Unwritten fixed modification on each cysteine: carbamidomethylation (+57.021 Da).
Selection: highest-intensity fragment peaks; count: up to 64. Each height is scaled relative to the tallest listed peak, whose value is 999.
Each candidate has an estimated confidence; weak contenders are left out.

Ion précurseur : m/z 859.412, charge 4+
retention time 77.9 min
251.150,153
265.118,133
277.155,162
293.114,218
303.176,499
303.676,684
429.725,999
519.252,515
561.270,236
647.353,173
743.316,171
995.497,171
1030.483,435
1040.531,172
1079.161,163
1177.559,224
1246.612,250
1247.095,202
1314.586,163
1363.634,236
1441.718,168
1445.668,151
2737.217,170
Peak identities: 303.176 -> y2 +QR, 519.252 -> y4 +SE, 647.353 -> y5 +K, 429.725 -> y7^2 +PN, 1030.483 -> y9 +GD, 1177.559 -> y10 +F, 1363.634 -> y11 +W, 995.497 -> y16^2, 1246.612 -> y22^2, 1445.668 -> b14, 1314.586 -> b13-H2O
Interpretation: VTTDQNHFSGGTSIEQLKQWFGDPNKSEQR
Confidence in the match: 90%
Molecular formula: C148H224N44O51
Calculated monoisotopic mass: 3433.6287 Da
Cleavages seen: 9 of 29
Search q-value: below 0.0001
Protein: DUF3862 domain-containing protein (IGS65_002325, A0AAX1K4N4)
Precursor neutral mass: 3433.619 Da

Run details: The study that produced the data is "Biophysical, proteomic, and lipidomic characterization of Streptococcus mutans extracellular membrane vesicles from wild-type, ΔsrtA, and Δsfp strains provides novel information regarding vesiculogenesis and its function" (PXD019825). Organism(s): Streptococcus mutans serotype C. Protease for the digest: trypsin. Measurements were performed with Q Exactive HF as the instrument.